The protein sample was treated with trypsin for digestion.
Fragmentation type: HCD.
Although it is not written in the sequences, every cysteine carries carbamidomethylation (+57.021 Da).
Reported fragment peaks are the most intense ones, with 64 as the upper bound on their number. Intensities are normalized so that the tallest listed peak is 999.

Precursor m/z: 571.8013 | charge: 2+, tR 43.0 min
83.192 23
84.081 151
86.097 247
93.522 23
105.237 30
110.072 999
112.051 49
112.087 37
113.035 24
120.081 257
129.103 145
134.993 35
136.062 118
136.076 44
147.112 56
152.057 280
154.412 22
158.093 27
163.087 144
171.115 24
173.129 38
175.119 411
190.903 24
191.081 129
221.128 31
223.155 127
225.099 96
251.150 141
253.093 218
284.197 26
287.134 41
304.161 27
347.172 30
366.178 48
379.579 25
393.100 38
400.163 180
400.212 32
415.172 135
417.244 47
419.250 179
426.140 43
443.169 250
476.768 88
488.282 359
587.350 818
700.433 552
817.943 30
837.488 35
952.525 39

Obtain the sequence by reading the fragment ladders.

The precursor at m/z 571.8013, charge 2+, has a neutral mass of 1141.588 Da.

For the y series, read from the C-terminus and start from water plus a proton (19.018):
y1 175.119: +156.101 = R
y2 304.161: +129.042 = E
y3 417.244: +113.083 = L/I
y4 488.282: +71.038 = A
y5 587.350: +99.068 = V
y6 700.433: +113.083 = L/I
y7 837.488: +137.055 = H
y8 952.525: +115.037 = D
End of the y ladder to MH+: 190.07 = F with the terminal +43.01

b ions, from the N-terminus, starting at a proton (1.007):
b1 191.081: +190.074 = F with the terminal +43.01
b3 443.169: +252.088 = maybe D + H; order not shown

Peptide match [+43.0058]-FDHLVAIER; calc. mass 1141.588 Da. The mass differences alone cannot distinguish L from I.

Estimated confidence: 99%
Interpreted peaks:
immonium L/I: 86.097
immonium H: 110.072
immonium R-17: 112.087
immonium F: 120.081
y(1)-17: 158.093
a(1): 163.087
y(1): 175.119
b(1): 191.081
internal-HL-28: 223.155
internal-DH-28: 225.099
internal-HL: 251.150
internal-DH: 253.093
internal-LVA: 284.197
y(2)-17: 287.134
y(2): 304.161
internal-DHL: 366.178
a(3): 415.172
y(3): 417.244
y(7)^2+: 419.250
b(3): 443.169
y(8)^2+: 476.768
y(4): 488.282
y(5): 587.350
y(6): 700.433
y(7): 837.488
y(8): 952.525